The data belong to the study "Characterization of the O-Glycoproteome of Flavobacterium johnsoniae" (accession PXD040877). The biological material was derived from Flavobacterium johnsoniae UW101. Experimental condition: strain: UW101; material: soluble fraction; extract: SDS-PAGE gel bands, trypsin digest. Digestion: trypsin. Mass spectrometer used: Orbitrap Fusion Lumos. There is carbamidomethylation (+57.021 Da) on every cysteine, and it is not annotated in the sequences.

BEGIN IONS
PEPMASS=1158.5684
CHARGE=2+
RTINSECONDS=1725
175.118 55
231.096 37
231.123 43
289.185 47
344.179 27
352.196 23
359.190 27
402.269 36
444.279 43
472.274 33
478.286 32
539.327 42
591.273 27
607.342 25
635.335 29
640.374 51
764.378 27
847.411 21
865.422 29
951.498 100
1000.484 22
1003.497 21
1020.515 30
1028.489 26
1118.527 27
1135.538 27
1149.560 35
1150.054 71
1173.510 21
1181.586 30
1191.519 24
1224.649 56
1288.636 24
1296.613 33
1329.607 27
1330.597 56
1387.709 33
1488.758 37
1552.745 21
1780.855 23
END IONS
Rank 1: KTEIYETYGM[+15.9949]TETITHIAAK
Match confidence: 99%
Chemical formula: C102H162N24O35S
Calculated monoisotopic mass: 2315.1355 Da
Share of listed intensity explained: 54%
Bonds covered: 10 of 19
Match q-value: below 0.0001
From protein: Acyl-CoA synthetase (AMP-forming)/AMP-acid ligase II-like protein (Fjoh_4782, A5FAI7)
Position in protein: 182-201
Peak labels: p-NH3^2 = 1150.054, y12-CH4SO = 1224.649, y6 = 640.374, y3 = 289.185, a4 = 444.279, y5 = 539.327, y14-CH4SO = 1488.758, y4 = 402.269, p-H2O^2 = 1149.560, y13-CH4SO = 1387.709, b4 = 472.274, b7 = 865.422, b5 = 635.335, b6 = 764.378, int TEI = 344.179, b3 = 359.190, b8 = 1028.489, a5 = 607.342, int ITH = 352.196, y16-CH4SO = 1780.855, b7-H2O = 847.411, y14 = 1552.745